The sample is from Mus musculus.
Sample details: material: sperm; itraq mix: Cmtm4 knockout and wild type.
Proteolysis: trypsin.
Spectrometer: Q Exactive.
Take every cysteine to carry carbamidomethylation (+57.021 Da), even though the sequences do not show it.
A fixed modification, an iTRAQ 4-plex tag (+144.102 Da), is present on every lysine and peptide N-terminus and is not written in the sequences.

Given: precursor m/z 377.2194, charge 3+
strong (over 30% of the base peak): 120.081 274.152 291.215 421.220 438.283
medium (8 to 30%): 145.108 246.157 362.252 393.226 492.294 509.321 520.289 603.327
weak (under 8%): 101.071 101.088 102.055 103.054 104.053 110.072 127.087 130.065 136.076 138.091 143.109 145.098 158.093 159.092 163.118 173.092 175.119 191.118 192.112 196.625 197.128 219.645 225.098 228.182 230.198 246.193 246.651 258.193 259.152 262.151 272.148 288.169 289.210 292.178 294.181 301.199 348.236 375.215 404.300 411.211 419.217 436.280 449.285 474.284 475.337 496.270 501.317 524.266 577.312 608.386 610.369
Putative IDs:
1. EFVTAFK [very strong]
Molecular formula: C49[13C]6H84N10[15N]2O13; Monoisotopic mass: 1128.6423 Da; Precursor error: -5.2 ppm; Bond coverage: 6 of 6; Source protein: Protein disulfide-isomerase A4 (Pdia4, P08003); Observed mass: 1128.636 Da; Stretches of unproven order: none
Peak annotations: 291.215 y1 +K, 438.283 y2 +F, 219.645 y2(2+), 509.321 y3 +A, 610.369 y4 +T, 274.152 b1 +E, 421.220 b2 +F, 520.289 b3 +V, 246.651 y3-NH3(2+), 603.327 b4-H2O, 246.157 a1, 393.226 a2, 492.294 a3, 145.098 int TA-CO, 173.092 int TA, 102.055 immonium E, 120.081 immonium F, 145.108 cleaved tag